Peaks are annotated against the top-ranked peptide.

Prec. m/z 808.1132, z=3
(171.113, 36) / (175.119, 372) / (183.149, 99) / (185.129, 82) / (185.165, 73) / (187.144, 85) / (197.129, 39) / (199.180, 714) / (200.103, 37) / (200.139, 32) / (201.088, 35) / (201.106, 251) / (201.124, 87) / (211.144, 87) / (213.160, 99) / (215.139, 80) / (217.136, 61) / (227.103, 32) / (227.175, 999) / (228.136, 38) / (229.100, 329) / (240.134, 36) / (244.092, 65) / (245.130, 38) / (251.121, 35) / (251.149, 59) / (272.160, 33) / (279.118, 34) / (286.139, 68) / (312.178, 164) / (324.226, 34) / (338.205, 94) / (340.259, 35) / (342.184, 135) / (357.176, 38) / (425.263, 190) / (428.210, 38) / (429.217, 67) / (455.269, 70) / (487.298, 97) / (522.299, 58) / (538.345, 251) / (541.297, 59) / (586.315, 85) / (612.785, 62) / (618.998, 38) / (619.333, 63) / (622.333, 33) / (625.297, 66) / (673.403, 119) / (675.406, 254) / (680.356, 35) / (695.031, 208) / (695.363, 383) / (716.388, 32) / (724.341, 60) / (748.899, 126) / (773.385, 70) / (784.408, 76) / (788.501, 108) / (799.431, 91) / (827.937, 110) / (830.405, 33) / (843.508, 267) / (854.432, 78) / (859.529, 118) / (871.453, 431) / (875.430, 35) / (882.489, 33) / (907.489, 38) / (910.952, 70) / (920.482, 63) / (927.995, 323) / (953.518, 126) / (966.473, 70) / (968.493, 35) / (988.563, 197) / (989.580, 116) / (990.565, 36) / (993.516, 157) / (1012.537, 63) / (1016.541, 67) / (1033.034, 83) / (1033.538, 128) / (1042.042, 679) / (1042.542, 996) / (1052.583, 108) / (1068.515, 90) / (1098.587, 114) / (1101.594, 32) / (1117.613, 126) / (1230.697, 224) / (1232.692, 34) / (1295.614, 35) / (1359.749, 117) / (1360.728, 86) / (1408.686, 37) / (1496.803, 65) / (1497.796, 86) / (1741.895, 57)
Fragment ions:
- 175.119: y1
- 183.149: internal LP-CO
- 185.129: internal AL
- 199.180: a2
- 201.088: internal EA
- 201.106: internal PM-CO
- 201.124: internal IS
- 211.144: internal LP
- 217.136: internal MI-CO
- 227.175: b2
- 229.100: internal PM
- 245.130: internal MI
- 251.149: internal LH
- 312.178: y2
- 324.226: internal LLP
- 338.205: y5++
- 340.259: b3
- 342.184: internal LPM
- 425.263: y3
- 429.217: internal PMIS
- 455.269: internal LLPM
- 538.345: y4
- 675.406: y5
- 695.031: y18+++
- 695.363: y18+++ M+1
- 748.899: y12++
- 799.431: y13++
- 827.937: y14++
- 859.529: y7
- 871.453: y15++
- 927.995: y16++
- 988.563: y8
- 993.516: y17++
- 1033.034: y18-H2O++
- 1033.538: y18-NH3++
- 1042.042: y18++
- 1042.542: y18++ M+1
- 1098.587: y19++
- 1117.613: y9
- 1230.697: y10
- 1359.749: y11
- 1496.803: y12
- 1497.796: y12 M+1
- 1741.895: y15
Sequence: ILLPMISGTHELEEALHLIHR (confident, 99%)
Modifications: none | Elemental formula: C109H180N30O30S | Error: -1.0 ppm | Matched intensity: 73% | Bond coverage: 18 of 20 | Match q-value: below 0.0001 | Order taken from the database: A15-L16

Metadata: The peptides come from proteins digested with trypsin. The instrument was Q Exactive.